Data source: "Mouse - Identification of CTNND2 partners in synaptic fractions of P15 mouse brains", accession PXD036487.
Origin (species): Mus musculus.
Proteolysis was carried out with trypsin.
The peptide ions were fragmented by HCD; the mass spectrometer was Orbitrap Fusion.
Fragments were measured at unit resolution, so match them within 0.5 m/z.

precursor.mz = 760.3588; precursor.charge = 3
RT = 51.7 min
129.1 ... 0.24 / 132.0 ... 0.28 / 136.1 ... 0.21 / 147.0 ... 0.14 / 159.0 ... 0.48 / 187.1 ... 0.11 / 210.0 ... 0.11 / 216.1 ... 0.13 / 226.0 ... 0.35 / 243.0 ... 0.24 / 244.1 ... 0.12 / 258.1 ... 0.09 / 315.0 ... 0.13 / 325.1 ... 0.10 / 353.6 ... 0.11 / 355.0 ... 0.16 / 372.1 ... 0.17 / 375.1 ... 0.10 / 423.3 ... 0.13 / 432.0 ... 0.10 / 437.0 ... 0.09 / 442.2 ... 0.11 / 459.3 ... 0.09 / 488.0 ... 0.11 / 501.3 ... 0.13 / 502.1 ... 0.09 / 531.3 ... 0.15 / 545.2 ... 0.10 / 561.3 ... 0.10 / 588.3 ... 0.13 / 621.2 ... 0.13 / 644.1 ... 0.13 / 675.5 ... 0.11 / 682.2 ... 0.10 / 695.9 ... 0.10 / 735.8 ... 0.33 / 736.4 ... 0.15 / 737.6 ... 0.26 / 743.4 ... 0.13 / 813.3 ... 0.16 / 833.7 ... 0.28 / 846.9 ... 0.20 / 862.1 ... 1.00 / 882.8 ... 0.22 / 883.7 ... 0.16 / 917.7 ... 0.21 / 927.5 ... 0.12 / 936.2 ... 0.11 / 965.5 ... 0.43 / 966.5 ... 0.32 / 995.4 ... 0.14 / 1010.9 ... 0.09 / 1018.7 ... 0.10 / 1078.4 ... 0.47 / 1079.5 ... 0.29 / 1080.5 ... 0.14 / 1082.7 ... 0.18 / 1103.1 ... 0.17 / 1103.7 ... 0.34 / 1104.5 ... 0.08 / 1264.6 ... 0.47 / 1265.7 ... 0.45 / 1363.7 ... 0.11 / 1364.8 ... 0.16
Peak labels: y8 at 862.1, W immonium at 159.0, y11 at 1264.6, y10 at 1078.4, y11 M+1 at 1265.7, y9 at 965.5, b2-NH3 at 226.0, y9 M+1 at 966.5, y10 M+1 at 1079.5, y15++ at 833.7, y1-H2O at 129.1, b2 at 243.0, b3 at 372.1, y1 at 147.0, y7-H2O at 743.4, b4 at 501.3, y12 at 1363.7, y8++ at 432.0, y12++ at 682.2
Rank 1: NQEELSSQVWICTSTHSTTK
Probability correct: 0.99
Alternatives: -
Chemical formula: C95H151N27O36S
Monoisotopic mass: 2278.0536 Da
Precursor mass error: +0.4 ppm
Bonds covered: 10 of 19
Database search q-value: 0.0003
Protein's organism: Mus musculus
Order not shown by the fragments: N1-Q2, S6-Q8, T13-T19